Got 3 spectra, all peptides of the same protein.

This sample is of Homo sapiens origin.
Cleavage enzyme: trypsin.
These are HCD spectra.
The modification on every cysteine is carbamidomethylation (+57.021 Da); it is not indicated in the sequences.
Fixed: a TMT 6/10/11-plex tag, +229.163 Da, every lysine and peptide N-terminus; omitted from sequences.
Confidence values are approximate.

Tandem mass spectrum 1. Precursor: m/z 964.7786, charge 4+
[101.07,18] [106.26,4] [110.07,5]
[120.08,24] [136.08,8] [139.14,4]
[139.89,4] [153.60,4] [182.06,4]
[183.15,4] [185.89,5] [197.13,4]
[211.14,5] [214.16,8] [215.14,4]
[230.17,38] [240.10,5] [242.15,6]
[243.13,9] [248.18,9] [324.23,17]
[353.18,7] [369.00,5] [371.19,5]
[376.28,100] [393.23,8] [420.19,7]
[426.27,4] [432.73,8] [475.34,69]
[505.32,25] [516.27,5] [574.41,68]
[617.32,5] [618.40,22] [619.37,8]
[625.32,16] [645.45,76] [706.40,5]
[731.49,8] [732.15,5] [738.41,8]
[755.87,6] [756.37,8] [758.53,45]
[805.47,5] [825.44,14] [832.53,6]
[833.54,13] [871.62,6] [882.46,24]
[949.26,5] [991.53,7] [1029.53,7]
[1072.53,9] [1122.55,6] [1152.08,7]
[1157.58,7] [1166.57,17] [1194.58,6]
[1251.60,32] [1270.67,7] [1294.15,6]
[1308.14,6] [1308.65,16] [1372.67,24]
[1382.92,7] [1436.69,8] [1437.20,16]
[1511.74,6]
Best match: YMTISGFQIEETIDRETSGNLEQLLLAVVK
P(correct): 99%
Could also be: none in contention
Annotation:
| m/z | ion |
|---|---|
| 376.28 | y1 |
| 475.34 | y2 |
| 574.41 | y3 |
| 645.45 | y4 |
| 758.53 | y5 |
| 871.62 | y6 |
| 393.23 | b1 |
| 625.32 | b3 |
| 738.41 | b4 |
| 825.44 | b5 |
| 882.46 | b6 |
| 1029.53 | b7 |
| 1157.58 | b8 |
| 1270.67 | b9 |
| 1122.55 | b17^2 |
| 1194.58 | b19^2 |
| 1251.60 | b20^2 |
| 1308.14 | b21^2 |
| 1372.67 | b22^2 |
| 1436.69 | b23^2 |
| 1511.74 | b11-17 |
| 197.13 | internal TI-18 |
| 214.16 | internal QI-28 |
| 215.14 | internal TI |
| 242.15 | internal QI |
| 243.13 | internal IE |
| 353.18 | internal QIE-18 |
| 371.19 | internal QIE |
| 420.19 | internal SGFQ |
| 101.07 | immonium Q |
| 120.08 | immonium F |
| 136.08 | immonium Y |
| 230.17 | cleaved tag |
| 1308.65 | b21^2 M+1 |
| 1437.20 | b23^2 M+1 |

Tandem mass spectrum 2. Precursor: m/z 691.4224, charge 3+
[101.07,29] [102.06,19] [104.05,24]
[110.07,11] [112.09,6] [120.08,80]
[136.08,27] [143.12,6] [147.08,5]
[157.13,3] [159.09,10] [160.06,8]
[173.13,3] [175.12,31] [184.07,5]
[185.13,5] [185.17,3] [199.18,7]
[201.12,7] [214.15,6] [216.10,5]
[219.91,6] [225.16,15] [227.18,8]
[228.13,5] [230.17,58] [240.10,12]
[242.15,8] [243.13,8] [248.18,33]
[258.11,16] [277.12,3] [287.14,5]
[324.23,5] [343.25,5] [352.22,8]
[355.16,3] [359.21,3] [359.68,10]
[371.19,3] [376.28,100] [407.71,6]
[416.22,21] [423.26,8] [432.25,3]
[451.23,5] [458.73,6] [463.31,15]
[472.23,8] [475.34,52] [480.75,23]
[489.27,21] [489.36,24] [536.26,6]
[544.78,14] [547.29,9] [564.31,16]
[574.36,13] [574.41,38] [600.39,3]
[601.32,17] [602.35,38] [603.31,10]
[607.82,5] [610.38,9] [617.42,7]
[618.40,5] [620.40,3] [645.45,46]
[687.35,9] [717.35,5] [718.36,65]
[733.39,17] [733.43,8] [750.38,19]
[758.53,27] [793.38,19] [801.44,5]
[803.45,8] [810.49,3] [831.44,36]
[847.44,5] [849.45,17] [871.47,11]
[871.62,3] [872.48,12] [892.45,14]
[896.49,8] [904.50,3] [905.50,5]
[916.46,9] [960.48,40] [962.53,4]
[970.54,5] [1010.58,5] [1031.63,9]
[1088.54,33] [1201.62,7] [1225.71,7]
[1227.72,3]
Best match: ETSGNLEQLLLAVVK
P(correct): 99%
Could also be: none in contention
Annotation:
| m/z | ion |
|---|---|
| 376.28 | y1 |
| 475.34 | y2 |
| 574.41 | y3 |
| 645.45 | y4 |
| 758.53 | y5 |
| 871.62 | y6 |
| 359.21 | b1 |
| 547.29 | b3 |
| 718.36 | b5 |
| 831.44 | b6 |
| 960.48 | b7 |
| 1088.54 | b8 |
| 1201.62 | b9 |
| 803.45 | a6 |
| 371.19 | internal LEQ |
| 101.07 | immonium Q |
| 102.06 | immonium E |
| 230.17 | cleaved tag |

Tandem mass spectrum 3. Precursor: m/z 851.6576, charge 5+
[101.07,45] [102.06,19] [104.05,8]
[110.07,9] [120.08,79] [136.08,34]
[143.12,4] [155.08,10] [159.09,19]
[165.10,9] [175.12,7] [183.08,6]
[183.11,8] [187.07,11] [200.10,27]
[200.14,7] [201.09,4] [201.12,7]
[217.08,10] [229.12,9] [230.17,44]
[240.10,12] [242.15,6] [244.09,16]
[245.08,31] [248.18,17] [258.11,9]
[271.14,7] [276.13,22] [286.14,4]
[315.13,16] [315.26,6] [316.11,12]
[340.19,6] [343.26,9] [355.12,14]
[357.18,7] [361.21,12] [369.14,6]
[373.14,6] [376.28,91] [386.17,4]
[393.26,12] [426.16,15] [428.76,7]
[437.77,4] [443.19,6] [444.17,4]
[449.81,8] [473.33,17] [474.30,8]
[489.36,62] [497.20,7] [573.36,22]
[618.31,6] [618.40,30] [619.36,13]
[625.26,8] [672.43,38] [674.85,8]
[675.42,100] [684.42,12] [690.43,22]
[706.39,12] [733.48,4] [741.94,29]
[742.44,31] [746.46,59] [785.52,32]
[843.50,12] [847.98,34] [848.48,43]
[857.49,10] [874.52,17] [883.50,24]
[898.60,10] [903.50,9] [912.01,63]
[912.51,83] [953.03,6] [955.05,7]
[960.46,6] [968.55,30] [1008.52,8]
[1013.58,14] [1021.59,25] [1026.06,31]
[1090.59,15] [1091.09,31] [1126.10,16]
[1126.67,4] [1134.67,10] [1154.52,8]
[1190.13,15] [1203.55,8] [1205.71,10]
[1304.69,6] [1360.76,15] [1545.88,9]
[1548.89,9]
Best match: MLVVLLQANRDPDAGIDEAQVEQDAQALFQAGELK
P(correct): 99%
Could also be: none in contention
Annotation:
| m/z | ion |
|---|---|
| 376.28 | y1 |
| 489.36 | y2 |
| 618.40 | y3 |
| 675.42 | y4 |
| 746.46 | y5 |
| 874.52 | y6 |
| 437.77 | y6^2 |
| 1021.59 | y7 |
| 1134.67 | y8 |
| 1205.71 | y9 |
| 361.21 | b1 |
| 474.30 | b2 |
| 573.36 | b3 |
| 672.43 | b4 |
| 785.52 | b5 |
| 898.60 | b6 |
| 684.42 | b10^2 |
| 741.94 | b11^2 |
| 847.98 | b13^2 |
| 883.50 | b14^2 |
| 912.01 | b15^2 |
| 968.55 | b16^2 |
| 1026.06 | b17^2 |
| 1090.59 | b18^2 |
| 1126.10 | b19^2 |
| 1190.13 | b20^2 |
| 857.49 | y6-17 |
| 428.76 | y6-18^2 |
| 903.50 | b15-17^2 |
| 183.08 | internal EA-18 |
| 187.07 | internal DA |
| 200.10 | internal QA |
| 201.09 | internal EA |
| 201.12 | internal ID-28 |
| 217.08 | internal DE-28 |
| 229.12 | internal ID |
| 240.10 | internal EQ-18 |
| 242.15 | internal LQ |
| 244.09 | internal QD |
| 245.08 | internal DE |
| 258.11 | internal EQ |
| 271.14 | internal AQA |
| 276.13 | internal FQ |
| 286.14 | internal GID |
| 315.13 | internal QDA |
| 316.11 | internal DEA |
| 355.12 | internal EQD-18 |
| 357.18 | internal QVE |
| 373.14 | internal EQD |
| 386.17 | internal DAQA |
| 443.19 | internal QDAQ |
| 444.17 | internal DEAQ |
| 101.07 | immonium Q |
| 102.06 | immonium E |
| 104.05 | immonium M |
| 120.08 | immonium F |
| 230.17 | cleaved tag |
| 742.44 | b11^2 M+1 |
| 848.48 | b13^2 M+1 |
| 912.51 | b15^2 M+1 |
| 1091.09 | b18^2 M+1 |

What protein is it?
Annexin A5 (ANXA5, P08758).

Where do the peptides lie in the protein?
MLVVLLQANRDPDAGIDEAQVEQDAQALFQAGELK (152-186), YMTISGFQIEETIDRETSGNLEQLLLAVVK (213-242), ETSGNLEQLLLAVVK (228-242).

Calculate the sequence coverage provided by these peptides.
65 of 320 residues covered (20%).